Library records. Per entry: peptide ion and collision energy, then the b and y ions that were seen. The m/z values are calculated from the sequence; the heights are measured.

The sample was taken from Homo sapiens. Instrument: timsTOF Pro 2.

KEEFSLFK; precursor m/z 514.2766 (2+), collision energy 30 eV
294.181	903	y2+
387.187	492	b3+
494.297	272	y4+
534.256	583	b4+
621.288	335	b5+
641.366	387	y5+
734.372	253	b6+
770.408	411	y6+
881.440	755	b7+
899.451	999	y7+

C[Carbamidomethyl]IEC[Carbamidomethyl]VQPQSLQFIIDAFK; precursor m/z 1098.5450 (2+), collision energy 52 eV
563.195	535	b4+
662.264	260	b5+
790.322	306	b6+
853.482	275	y7+
887.375	112	b7+
1406.768	999	y12+
1534.826	372	y13+

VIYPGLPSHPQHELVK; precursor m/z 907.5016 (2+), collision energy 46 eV
246.181	872	y2+
359.265	935	y3+
376.223	117	b3+
488.308	829	y4+
530.297	957	b5+
625.367	861	y5+
643.381	648	b6+
753.425	786	y6+
827.466	924	b8+
850.478	712	y7+
1074.569	999	y9+
1171.622	96	y10+
1341.727	595	y12+
1438.780	659	y13+

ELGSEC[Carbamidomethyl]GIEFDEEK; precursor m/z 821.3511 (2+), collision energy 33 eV
243.134	355	b2+
276.155	368	y2+
300.155	304	b3+
387.187	249	b4+
516.230	136	b5+
520.225	234	y4+
667.293	385	y5+
676.261	236	b6+
733.282	219	b7+
796.336	999	y6+
846.366	225	b8+
909.420	130	y7+
966.441	238	y8+
975.409	168	b9+
1122.477	87	b10+
1126.472	466	y9+
1237.504	249	b11+
1255.515	251	y10+
1342.547	181	y11+
1366.547	153	b12+
1399.568	98	y12+
1495.589	157	b13+

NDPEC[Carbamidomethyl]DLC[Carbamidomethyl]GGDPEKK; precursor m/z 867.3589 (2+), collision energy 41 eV
275.208	512	y2+
501.303	818	y4+
673.352	356	y6+
730.373	999	y7+
731.230	362	b6+
844.314	56	b7+
890.404	431	y8+
1003.488	412	y9+
1004.345	131	b8+
1118.515	162	y10+
1233.415	568	b11+
1587.605	481	b14+

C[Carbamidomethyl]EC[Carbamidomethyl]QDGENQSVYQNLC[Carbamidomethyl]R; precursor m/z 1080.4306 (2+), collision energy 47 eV
290.081	426	b2+
335.150	495	y2+
448.234	388	y3+
562.277	508	y4+
578.170	409	b4+
690.335	999	y5+
693.197	749	b5+
853.398	762	y6+
879.261	564	b7+
952.467	560	y7+
993.304	39	b8+
1039.499	267	y8+
1167.557	336	y9+
1281.600	215	y10+
1307.463	146	b11+
1467.665	241	y12+
1582.691	202	y13+

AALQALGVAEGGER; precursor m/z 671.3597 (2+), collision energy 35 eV
256.166	306	b3+
361.183	228	y3+
384.224	299	b4+
418.204	364	y4+
455.261	495	b5+
547.247	270	y5+
568.345	280	b6+
618.284	319	y6+
717.353	241	y7+
724.435	267	b8+
774.374	999	y8+
887.458	677	y9+
958.495	312	y10+
1086.554	166	y11+